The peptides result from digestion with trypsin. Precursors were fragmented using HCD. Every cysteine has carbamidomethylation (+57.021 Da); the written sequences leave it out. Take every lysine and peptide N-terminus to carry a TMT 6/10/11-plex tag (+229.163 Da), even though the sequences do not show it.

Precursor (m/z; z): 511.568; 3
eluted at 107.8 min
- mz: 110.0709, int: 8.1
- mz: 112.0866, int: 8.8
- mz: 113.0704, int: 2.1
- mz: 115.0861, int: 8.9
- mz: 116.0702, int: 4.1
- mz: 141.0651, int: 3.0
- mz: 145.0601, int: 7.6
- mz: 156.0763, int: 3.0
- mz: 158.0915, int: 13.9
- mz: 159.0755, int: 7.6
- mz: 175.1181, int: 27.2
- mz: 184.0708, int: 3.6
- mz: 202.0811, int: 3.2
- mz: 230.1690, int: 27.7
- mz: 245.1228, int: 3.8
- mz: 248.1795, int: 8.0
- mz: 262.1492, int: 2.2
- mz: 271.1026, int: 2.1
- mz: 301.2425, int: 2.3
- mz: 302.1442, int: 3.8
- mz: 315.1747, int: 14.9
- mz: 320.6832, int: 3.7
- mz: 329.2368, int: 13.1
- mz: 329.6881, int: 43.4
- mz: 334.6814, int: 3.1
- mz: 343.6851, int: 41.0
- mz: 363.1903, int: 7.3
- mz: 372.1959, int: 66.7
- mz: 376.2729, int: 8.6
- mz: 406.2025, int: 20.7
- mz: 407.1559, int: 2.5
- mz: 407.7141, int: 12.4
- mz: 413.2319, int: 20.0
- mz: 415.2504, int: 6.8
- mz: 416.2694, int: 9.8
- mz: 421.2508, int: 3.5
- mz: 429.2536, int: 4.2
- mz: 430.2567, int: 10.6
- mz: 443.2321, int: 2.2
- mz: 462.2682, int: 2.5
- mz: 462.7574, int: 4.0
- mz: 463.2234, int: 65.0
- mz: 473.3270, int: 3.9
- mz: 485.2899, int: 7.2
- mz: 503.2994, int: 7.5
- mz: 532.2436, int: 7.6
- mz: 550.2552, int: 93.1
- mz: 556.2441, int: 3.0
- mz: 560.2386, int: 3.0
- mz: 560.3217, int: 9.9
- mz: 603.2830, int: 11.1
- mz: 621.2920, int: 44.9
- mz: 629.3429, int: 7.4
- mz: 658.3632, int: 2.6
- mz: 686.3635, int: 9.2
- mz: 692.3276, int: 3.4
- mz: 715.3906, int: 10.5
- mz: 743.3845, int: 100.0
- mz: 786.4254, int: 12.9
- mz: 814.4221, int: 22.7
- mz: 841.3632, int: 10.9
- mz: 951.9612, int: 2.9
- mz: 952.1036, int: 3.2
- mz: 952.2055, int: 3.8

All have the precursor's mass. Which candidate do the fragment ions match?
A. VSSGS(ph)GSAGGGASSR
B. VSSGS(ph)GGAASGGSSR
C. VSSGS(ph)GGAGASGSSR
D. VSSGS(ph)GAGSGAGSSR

Result: B, VSSGS(ph)GGAASGGSSR.

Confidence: firm, 99%
Fragment assignments: 175.1181 y1 | 262.1492 y2 | 406.2025 y4 | 463.2234 y5 | 550.2552 y6 | 621.2920 y7 | 692.3276 y8 | 329.2368 b1 | 416.2694 b2 | 503.2994 b3 | 560.3217 b4 | 841.3632 b7 | 158.0915 y1-NH3 | 245.1228 y2-NH3 | 532.2436 y6-H2O | 603.2830 y7-H2O | 302.1442 y7-H2O^2 | 485.2899 b3-H2O | 629.3429 b5-H3PO4 | 686.3635 b6-H3PO4 | 743.3845 b7-H3PO4 | 814.4221 b8-H3PO4 | 301.2425 a1 | 141.0651 internal AS-H2O | 145.0601 internal SG | 159.0755 internal AS | 184.0708 internal SGG-H2O | 202.0811 internal SGG | 112.0866 immonium R-NH3 | 230.1690 cleaved tag